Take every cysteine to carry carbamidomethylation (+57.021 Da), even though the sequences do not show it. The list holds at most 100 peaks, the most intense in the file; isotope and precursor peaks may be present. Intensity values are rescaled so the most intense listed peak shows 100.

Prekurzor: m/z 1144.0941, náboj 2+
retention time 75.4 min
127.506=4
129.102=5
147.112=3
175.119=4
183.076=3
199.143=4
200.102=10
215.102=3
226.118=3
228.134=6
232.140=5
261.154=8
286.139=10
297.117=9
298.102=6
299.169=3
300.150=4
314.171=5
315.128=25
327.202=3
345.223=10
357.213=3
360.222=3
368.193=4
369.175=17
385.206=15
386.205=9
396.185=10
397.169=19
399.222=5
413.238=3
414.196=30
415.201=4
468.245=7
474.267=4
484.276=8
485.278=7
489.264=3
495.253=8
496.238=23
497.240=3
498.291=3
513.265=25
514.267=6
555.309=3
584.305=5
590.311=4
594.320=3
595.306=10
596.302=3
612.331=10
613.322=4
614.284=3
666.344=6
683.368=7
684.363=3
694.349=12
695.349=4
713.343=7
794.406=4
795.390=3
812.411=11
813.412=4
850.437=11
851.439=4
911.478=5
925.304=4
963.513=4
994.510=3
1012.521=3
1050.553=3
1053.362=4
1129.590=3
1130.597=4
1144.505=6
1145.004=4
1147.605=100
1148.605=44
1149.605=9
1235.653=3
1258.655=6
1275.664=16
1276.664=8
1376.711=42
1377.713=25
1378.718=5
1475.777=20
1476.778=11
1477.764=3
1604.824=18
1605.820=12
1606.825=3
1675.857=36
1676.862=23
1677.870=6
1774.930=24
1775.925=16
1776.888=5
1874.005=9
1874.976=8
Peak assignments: y1+ (175.12), y2+ (232.14), y3+ (345.22), y4+ (474.27), y6+ (694.35), y8+ (850.44), y9+ (963.51), y10+ (1050.55), y11+ (1147.61), y12+ (1275.66), y13+ (1376.71), y14+ (1475.78), y15+ (1604.82), y16+ (1675.86), y17+ (1774.93), y18+ (1874.01), b2+ (200.10), b3+ (315.13), b4+ (414.20), b5+ (513.27), b6+ (612.33), b7+ (683.37), b8+ (812.41), b9+ (911.48), b10+ (1012.52), y11-H2O+ (1129.59), b2-NH3+ (183.08), b3-H2O+ (297.12), b3-NH3+ (298.10), b4-H2O+ (396.19), b4-NH3+ (397.17), b5-H2O+ (495.25), b5-NH3+ (496.24), b6-H2O+ (594.32), b6-NH3+ (595.31), b7-NH3+ (666.34), b8-H2O+ (794.41), b8-NH3+ (795.39), b10-H2O+ (994.51), a4+ (386.21), int(VV) (199.14), int(DV) (215.10), int(QP) (226.12), int(ADV) (286.14), int(DVV) (314.17), int(LGVG) (327.20), int(SLGV) (357.21), int(ADVV) (385.21), int(VVAE) (399.22), int(DVVV) (413.24), b4+ isotope (415.20), b5-NH3+ isotope (497.24), b5+ isotope (514.27), y6+ isotope (695.35), b8+ isotope (813.41), y8+ isotope (851.44), y11+ isotope (1148.61), y11+ 2nd isotope (1149.61), y12+ isotope (1276.66), y13+ isotope (1377.71), y13+ 2nd isotope (1378.72), y14+ isotope (1476.78), y15+ isotope (1605.82), y15+ 2nd isotope (1606.83), y16+ isotope (1676.86), y16+ 2nd isotope (1677.87), y17+ isotope (1775.93)
Top candidate: QADVVVAEVTQPSLGVGYELGR
Probability correct: 0.99
Formula: C100H163N27O34; Monoisotopic mass: 2286.1856 Da; Error: -5.2 ppm; Intensity explained: 83%; Backbone bonds with an ion: 18 of 21; Protein match: 5-hydroxymethyl-dUMP N-hydrolase (Dnph1, Q80VJ3); Taxon: Mus musculus; Measured neutral mass: 2286.174 Da; Order taken from the database: Q1-A2, G15-V16, G17-Y18

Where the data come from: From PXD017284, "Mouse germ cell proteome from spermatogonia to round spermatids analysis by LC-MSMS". The sample was taken from Mus musculus. Conditions of this sample: material: male germ cells; fraction: fraction 2. For digestion, trypsin was used. Instrument = Q Exactive HF; fragmentation = HCD.